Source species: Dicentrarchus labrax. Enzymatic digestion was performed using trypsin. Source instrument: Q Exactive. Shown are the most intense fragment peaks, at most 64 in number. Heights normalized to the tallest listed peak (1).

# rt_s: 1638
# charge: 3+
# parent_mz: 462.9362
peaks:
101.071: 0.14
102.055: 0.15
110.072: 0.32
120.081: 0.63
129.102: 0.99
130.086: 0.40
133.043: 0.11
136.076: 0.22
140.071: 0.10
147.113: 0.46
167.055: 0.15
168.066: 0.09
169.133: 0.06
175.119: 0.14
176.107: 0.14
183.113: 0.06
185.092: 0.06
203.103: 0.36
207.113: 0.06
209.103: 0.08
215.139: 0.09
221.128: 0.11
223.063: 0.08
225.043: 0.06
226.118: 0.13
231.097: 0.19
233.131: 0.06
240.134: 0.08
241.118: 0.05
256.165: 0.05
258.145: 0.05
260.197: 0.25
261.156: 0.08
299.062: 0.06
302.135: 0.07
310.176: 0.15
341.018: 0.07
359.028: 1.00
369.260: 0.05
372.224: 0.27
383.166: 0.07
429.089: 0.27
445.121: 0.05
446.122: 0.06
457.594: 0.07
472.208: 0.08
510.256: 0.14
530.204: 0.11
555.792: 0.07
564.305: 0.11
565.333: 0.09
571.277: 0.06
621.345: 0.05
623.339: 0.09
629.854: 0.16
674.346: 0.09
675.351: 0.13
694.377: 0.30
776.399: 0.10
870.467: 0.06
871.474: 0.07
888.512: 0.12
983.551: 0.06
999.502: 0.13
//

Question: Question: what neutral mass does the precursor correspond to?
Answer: Evaluating 3 × (m/z − 1.00728) gives 1385.787 Da.

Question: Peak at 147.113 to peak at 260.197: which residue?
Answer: Observed difference: 113.084. Matching residue: leucine or isoleucine (L/I). Residue mass: 113.084.

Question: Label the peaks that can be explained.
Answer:
101.071	Imm-Q
102.055	Imm-E
129.102	y1-H2O
130.086	y1-NH3
147.113	y1
240.134	b2-H2O
241.118	b2-NH3
258.145	b2
260.197	y2
555.792	b9-NH3^2+
564.305	b9^2+
565.333	y9^2+
621.345	y10-NH3^2+
629.854	y10^2+
888.512	y7

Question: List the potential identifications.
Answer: KELQTLREEIK (confidence 0.99)

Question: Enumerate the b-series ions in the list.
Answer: b2 and b9.

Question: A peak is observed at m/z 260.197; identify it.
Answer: That peak, m/z 260.197, is y2: the last 2 residues (IK), charge 1+.

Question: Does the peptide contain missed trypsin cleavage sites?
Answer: The count is 2, after K1 and R7.